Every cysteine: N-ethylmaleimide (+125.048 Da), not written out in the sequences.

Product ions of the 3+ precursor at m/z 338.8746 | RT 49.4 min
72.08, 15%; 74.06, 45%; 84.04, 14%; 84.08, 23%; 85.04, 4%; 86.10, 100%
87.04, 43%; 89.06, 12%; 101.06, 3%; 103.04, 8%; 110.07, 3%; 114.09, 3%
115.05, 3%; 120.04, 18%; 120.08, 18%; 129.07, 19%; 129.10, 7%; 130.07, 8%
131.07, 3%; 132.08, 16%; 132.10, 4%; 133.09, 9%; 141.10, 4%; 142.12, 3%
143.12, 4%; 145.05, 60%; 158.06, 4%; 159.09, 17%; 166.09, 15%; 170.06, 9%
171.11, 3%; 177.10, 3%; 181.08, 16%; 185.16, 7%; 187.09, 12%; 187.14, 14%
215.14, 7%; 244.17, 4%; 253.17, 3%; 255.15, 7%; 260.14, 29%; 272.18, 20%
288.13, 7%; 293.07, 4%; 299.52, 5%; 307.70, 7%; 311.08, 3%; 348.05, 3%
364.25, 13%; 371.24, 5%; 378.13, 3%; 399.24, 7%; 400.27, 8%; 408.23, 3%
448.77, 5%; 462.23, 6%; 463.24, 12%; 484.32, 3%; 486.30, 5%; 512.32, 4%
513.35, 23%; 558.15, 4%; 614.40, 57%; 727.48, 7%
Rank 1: TWITIRPK
Certainty: confident
Chemical formula: C48H79N13O11
Theoretical neutral mass: 1013.6022 Da
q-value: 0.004
Protein's organism: Caenorhabditis elegans
Interpreted peaks:
74.06,y1++
84.08,immonium K-NH3
86.10,immonium L/I
129.10,y1-H2O
159.09,immonium W
244.17,y2
260.14,a2
288.13,b2
307.70,y5++
364.25,y6++
371.24,TIR internal
400.27,y3
448.77,y7-NH3++
484.32,ITIR internal
513.35,y4
614.40,y5
727.48,y6

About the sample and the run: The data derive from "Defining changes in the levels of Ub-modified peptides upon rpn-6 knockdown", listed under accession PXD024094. The sample was obtained from Caenorhabditis elegans. Conditions of this sample: material: whole worms; genotype: wild type; time: day 5 of adulthood; extract: diGly (K-ε-GG) peptide enrichment; treatment: rpn-6 RNAi. Digest: trypsin. Data were collected with HCD fragmentation on Q Exactive HF.